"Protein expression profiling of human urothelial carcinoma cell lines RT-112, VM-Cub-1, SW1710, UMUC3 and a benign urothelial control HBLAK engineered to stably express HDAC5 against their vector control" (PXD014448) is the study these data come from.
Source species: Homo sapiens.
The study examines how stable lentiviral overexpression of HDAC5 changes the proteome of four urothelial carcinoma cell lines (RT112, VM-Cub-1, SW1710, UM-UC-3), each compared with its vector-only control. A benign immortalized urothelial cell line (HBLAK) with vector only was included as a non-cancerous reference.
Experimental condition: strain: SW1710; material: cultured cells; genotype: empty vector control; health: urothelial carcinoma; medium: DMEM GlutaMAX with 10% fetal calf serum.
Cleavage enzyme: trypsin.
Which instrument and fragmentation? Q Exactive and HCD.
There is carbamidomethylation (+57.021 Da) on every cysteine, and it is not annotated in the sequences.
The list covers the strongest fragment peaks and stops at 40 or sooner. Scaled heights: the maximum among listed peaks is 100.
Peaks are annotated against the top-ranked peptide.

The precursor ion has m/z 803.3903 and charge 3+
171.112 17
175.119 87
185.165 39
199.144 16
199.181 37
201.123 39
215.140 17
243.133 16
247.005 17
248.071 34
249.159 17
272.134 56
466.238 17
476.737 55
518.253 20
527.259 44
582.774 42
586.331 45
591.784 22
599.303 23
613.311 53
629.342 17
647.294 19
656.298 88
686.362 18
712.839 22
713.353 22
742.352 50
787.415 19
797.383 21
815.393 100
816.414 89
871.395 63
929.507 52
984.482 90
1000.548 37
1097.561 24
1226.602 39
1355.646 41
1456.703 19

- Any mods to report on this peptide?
  The answer is no.

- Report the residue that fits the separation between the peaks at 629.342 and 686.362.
  A gap of 57.020 fits glycine (G), residue mass 57.021.

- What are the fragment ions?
  171.112 int IG, 175.119 y1, 215.140 int EI-CO, 243.133 int EI, 272.134 b2, 466.238 y4, 476.737 b8(2+), 518.253 b9-H2O(2+), 527.259 b9(2+), 582.774 b10-H2O(2+), 591.784 b10(2+), 613.311 y5, 629.342 b5, 647.294 b11-H2O(2+), 656.298 b11(2+), 686.362 b6, 712.839 b12(2+), 742.352 y6, 787.415 a7, 797.383 y13(2+), 815.393 b7, 871.395 y7, 984.482 y8, 1097.561 y9, 1226.602 y10, 1355.646 y11, 1456.703 y12

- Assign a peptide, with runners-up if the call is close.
  RDPFIGEHTEEILEEFGFSR
Match probability: 99%

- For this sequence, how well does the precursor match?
  Theoretical m/z = 803.3888, thus error = +1.9 ppm.

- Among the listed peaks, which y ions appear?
  y1, y4, y5, y6, y7, y8, y9, y10, y11, y12 and y13.